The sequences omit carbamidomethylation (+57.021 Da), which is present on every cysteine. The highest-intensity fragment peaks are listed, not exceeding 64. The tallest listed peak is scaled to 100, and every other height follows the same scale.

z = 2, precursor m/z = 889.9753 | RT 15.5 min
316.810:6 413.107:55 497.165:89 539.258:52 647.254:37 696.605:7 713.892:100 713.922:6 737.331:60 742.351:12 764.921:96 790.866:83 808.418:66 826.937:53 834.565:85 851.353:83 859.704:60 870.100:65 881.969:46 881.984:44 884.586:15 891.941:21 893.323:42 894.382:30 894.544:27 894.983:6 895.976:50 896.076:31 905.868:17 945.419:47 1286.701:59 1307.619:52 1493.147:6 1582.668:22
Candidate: unidentified

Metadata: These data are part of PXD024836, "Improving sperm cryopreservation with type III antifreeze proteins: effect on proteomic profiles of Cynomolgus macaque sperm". Conditions of this sample: organism: Macaca fascicularis; material: sperm. Proteins were digested with trypsin. Acquisition instrument: timsTOF Pro.